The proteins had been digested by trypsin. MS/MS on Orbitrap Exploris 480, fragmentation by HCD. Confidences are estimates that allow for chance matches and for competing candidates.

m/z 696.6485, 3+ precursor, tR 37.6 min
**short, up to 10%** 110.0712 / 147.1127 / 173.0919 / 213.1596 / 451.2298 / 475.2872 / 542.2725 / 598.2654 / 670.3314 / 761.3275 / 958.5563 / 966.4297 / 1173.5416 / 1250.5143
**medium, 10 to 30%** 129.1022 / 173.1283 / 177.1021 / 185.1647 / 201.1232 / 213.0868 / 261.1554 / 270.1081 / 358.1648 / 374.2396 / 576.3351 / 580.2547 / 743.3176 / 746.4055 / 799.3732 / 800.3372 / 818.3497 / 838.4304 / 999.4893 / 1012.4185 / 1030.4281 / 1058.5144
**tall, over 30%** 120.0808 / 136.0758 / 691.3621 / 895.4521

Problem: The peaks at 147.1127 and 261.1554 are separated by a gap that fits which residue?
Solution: With a residue mass of 114.0429, asparagine (N) matches the gap of 114.0427.

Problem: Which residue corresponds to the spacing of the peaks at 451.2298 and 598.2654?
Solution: A residue mass of 147.0354, that of methionine (M) with oxidation, matches the observed gap of 147.0356.

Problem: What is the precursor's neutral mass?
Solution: 2086.924 Da = 3 × (m/z − 1.00728).

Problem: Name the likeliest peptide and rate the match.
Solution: EAIHM(+15.99)YGPDYGFDTTINK (firm)

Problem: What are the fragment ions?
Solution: 147.11 is y1 | 261.16 is y2 | 374.24 is y3 | 475.29 is y4 | 576.34 is y5 | 691.36 is y6 | 838.43 is y7 | 895.45 is y8 | 1058.51 is y9 | 1173.54 is y10 | 451.23 is b4 | 598.27 is b5 | 761.33 is b6 | 818.35 is b7 | 1030.43 is b9 | 1250.51 is b11 | 129.10 is y1-H2O | 580.25 is b5-H2O | 743.32 is b6-H2O | 800.34 is b7-H2O | 966.43 is b9-CH4SO | 1012.42 is b9-H2O | 173.09 is a2 | 213.09 is PD internal | 270.11 is GPD internal | 110.07 is imm(H) | 120.08 is imm(F) | 136.08 is imm(Y)

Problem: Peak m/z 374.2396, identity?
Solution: The annotation at m/z 374.2396 is y3, which stands for the last 3 residues (INK), charge 1+.

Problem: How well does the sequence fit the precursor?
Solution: With a calculated m/z of 696.6508, the error comes to -3.3 ppm.

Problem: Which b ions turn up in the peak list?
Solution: b4, b5, b6, b7, b9 and b11.